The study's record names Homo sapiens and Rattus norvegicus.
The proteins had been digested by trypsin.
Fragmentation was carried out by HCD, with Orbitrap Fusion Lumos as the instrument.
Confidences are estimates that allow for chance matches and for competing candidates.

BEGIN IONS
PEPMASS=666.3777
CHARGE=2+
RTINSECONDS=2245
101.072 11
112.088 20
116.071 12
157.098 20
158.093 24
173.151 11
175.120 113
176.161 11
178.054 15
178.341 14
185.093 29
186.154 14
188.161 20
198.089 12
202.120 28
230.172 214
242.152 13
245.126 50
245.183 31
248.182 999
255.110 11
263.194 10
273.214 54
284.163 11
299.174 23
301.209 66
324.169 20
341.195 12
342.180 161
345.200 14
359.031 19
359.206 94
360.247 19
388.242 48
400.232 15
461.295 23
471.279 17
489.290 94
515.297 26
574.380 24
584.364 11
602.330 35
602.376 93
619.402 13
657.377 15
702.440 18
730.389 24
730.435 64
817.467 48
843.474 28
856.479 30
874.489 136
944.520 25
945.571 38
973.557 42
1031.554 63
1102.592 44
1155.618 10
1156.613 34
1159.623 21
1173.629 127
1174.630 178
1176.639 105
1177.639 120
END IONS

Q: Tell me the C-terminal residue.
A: Arginine (R).

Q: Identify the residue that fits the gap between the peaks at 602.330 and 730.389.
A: They sit 128.059 apart, and that matches glutamine (Q) (residue mass 128.059).

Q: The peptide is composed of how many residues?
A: It has 11 residues.

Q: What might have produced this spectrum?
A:
1. [TMT6plex]-ASTLQSGVPSR - 99%

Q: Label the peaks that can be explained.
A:
230.17  intact tag
342.18  y3-NH3
874.49  b7
175.12  y1
489.29  b3
359.21  y3
602.38  b4
301.21  b1
730.44  b5
1031.55  y10
273.21  a1
245.13  y2-NH3
817.47  b6
388.24  b2
973.56  b8
602.33  y6
856.48  b7-H2O
843.47  y8
515.30  y5
944.52  y9
574.38  a4
730.39  y7
158.09  y1-NH3
461.30  a3
112.09  imm R-NH3
360.25  a2
702.44  a5
471.28  b3-H2O
657.38  parent-H2O++
341.20  y3-H2O
101.07  imm Q
584.36  b4-H2O
284.16  VPS internal

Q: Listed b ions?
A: b1, b2, b3, b4, b5, b6, b7 and b8.

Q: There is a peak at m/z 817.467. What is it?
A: The signal at m/z 817.467 is annotated b6: the first 6 residues (ASTLQS), charge 1+.

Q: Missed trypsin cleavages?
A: No.